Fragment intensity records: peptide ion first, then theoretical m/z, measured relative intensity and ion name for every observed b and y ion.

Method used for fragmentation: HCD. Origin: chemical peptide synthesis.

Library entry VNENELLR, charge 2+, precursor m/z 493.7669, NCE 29
175.119 : 0.250 = y1 | 214.119 : 0.340 = b2 |
288.203 : 0.230 = y2 | 343.161 : 0.070 = b3 |
401.287 : 0.210 = y3 | 444.233 : 0.070 = y7^2 |
530.330 : 0.240 = y4 | 644.373 : 0.520 = y5 |
773.415 : 1.000 = y6 | 887.458 : 0.760 = y7

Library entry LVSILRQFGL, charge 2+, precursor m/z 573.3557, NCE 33
132.102 : 0.030 = y1 | 189.123 : 0.060 = y2 |
213.160 : 0.250 = b2 | 300.192 : 0.080 = b3 |
336.192 : 0.020 = y3 | 620.352 : 0.110 = y5 |
682.461 : 0.020 = b6 | 733.436 : 0.230 = y6 |
810.520 : 0.040 = b7 | 846.520 : 0.090 = y7 |
933.552 : 1.000 = y8 | 957.588 : 0.030 = b8 |
1014.609 : 0.030 = b9 | 1032.620 : 0.070 = y9

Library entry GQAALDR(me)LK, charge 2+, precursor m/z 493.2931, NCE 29
147.113 : 0.040 = y1 | 186.087 : 0.610 = b2 |
257.124 : 0.270 = b3 | 260.197 : 0.010 = y2 |
328.162 : 0.070 = b4 | 329.716 : 0.010 = y5^2 |
365.235 : 0.080 = y6^2 | 400.753 : 0.290 = y7^2 |
430.314 : 0.110 = y3 | 464.782 : 0.030 = y8^2 |
545.341 : 0.200 = y4 | 658.425 : 0.390 = y5 |
726.389 : 0.030 = b7 | 729.462 : 0.600 = y6 |
800.499 : 1.000 = y7 | 839.473 : 0.040 = b8

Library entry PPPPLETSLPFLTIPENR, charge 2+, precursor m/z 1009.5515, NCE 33
175.119 : 0.085 = y1 | 195.113 : 0.119 = b2 |
289.162 : 0.085 = y2 | 502.302 : 0.017 = b5 |
515.257 : 0.203 = y4 | 729.389 : 0.034 = y6 |
863.972 : 0.034 = y15^2 | 912.499 : 1.000 = y16^2 |
932.509 : 0.034 = b9 | 961.025 : 0.542 = y17^2 |
1086.594 : 0.339 = y9 | 1199.678 : 0.085 = y10 |
1286.710 : 0.034 = y11 | 1387.758 : 0.034 = y12 |
1726.937 : 0.034 = y15

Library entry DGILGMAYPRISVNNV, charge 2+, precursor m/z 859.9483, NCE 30
173.056 : 0.030 = b2 | 232.129 : 0.070 = y2 |
286.140 : 0.870 = b3 | 346.172 : 0.070 = y3 |
399.224 : 0.080 = b4 | 456.245 : 0.130 = b5 |
587.286 : 0.080 = b6 | 658.323 : 0.100 = b7 |
801.458 : 0.050 = y7 | 821.386 : 0.040 = b8 |
898.510 : 1.000 = y8 | 1061.574 : 0.590 = y9 |
1074.540 : 0.030 = b10 | 1132.611 : 0.690 = y10 |
1187.624 : 0.030 = b11 | 1263.651 : 0.270 = y11 |
1274.656 : 0.050 = b12 | 1320.673 : 0.920 = y12 |
1373.725 : 0.090 = b13 | 1433.757 : 0.200 = y13

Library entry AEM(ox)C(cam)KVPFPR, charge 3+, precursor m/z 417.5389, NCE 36
175.119 : 0.150 = y1 | 201.087 : 0.100 = b2 |
258.650 : 0.060 = y4^2 | 272.172 : 0.310 = y2 |
348.122 : 0.060 = b3 | 419.240 : 0.140 = y3 |
508.153 : 0.020 = b4 | 516.293 : 1.000 = y4 |
615.361 : 0.120 = y5 | 743.456 : 0.070 = y6 |
903.487 : 0.040 = y7

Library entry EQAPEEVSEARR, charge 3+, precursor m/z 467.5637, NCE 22
258.108 : 0.040 = b2 | 309.670 : 0.020 = y5^2 |
329.146 : 0.020 = b3 | 359.204 : 0.040 = y6^2 |
423.725 : 0.050 = y7^2 | 488.246 : 0.070 = y8^2 |
536.773 : 1.000 = y9^2 | 572.291 : 0.590 = y10^2 |
636.321 : 0.020 = y11^2

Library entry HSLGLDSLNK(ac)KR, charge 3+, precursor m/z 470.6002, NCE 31
175.119 : 0.190 = y1 | 225.098 : 0.350 = b2 |
237.163 : 0.030 = y3^2 | 294.185 : 0.170 = y4^2 |
303.214 : 0.150 = y2 | 350.727 : 0.050 = y5^2 |
394.243 : 0.390 = y6^2 | 395.204 : 0.230 = b4 |
451.756 : 0.150 = y7^2 | 473.319 : 0.250 = y3 |
508.288 : 0.280 = b5 | 536.809 : 0.300 = y9^2 |
587.362 : 1.000 = y4 | 593.351 : 0.190 = y10^2 |
623.315 : 0.370 = b6 | 636.867 : 0.250 = y11^2 |
700.446 : 0.190 = y5 | 710.347 : 0.360 = b7 |
787.478 : 0.280 = y6 | 902.505 : 0.340 = y7 |
1072.611 : 0.150 = y9